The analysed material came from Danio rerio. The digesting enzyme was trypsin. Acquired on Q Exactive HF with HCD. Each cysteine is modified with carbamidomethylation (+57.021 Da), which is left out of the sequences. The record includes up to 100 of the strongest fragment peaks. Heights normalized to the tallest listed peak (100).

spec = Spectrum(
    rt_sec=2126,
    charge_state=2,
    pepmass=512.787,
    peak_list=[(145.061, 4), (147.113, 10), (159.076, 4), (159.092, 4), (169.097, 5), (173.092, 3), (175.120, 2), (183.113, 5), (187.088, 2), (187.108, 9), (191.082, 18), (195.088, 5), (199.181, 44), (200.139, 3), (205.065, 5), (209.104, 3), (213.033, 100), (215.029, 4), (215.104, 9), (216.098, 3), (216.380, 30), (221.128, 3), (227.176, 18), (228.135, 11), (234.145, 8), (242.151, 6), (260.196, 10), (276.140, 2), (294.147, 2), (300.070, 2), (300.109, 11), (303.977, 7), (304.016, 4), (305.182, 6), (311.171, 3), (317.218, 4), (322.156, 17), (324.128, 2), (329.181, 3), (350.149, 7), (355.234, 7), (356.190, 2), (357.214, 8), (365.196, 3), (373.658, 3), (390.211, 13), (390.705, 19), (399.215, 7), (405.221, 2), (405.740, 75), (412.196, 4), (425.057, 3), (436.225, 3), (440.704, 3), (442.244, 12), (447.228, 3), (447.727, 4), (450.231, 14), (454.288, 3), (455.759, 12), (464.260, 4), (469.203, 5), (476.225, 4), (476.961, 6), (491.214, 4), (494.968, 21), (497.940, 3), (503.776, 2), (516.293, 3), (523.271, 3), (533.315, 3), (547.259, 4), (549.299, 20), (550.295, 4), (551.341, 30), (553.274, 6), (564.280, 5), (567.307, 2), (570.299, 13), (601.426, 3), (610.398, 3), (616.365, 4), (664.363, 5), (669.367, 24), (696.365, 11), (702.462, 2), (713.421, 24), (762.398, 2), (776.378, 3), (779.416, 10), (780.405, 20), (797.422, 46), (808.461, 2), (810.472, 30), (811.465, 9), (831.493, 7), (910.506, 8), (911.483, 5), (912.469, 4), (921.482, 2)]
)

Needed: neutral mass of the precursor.
1023.559 Da; that is (m/z − 1.00728) times 2.

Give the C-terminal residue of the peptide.
Lysine, K.

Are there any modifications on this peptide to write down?
None.

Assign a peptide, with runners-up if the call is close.
* VDPPVQEIK, 0.90

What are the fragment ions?
147.113 = y1 | 187.108 = a2 | 215.104 = b2 | 260.196 = y2 | 294.147 = b3-H2O | 357.214 = y6^2 | 405.740 = y7^2 | 503.776 = precursor-H2O^2 | 616.365 = y5 | 713.421 = y6 | 810.472 = y7

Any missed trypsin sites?
None present.

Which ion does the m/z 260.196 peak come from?
The peak at m/z 260.196 belongs to y2, i.e. the last 2 residues (IK), charge 1+.

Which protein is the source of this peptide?
Uncharacterized protein cngb1a isoform X1 (cngb1a, A0A8M3AS70), residues 144 to 152.

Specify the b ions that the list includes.
b2.